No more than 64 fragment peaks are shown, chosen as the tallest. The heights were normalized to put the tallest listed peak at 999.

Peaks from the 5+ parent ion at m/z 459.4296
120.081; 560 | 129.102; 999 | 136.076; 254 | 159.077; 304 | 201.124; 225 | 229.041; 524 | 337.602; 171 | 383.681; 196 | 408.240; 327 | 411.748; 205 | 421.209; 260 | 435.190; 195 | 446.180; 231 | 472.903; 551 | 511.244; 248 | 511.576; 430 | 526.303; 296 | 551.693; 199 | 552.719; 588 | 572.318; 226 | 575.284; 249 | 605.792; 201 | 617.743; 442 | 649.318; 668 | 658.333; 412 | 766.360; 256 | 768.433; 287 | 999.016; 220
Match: KYEIDLDTSDHAHLEHITR
P(correct): 0.90
PTMs: none
Chemical formula: C99H153N29O34
Calculated mass: 2292.1135 Da
Explained intensity: 38%
Cleavages seen: 7 of 18
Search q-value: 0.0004
Measured neutral mass: 2292.112 Da
Assignments: 526.303 = y4, 768.433 = y6, 658.333 = y11(2+), 472.903 = y12(3+), 766.360 = y13(2+), 511.244 = y13(3+), 421.209 = b3, 649.318 = b5, 136.076 = imm. Y, 511.576 = y13(3+) isotope

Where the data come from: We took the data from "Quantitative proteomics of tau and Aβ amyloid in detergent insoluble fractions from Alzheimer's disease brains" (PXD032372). Species sampled: Homo sapiens. Conditions of this sample: material: frontal cortex; clinical group: Alzheimer's disease. The protease used was Lys-N. MS/MS on Orbitrap Eclipse, fragmentation by HCD.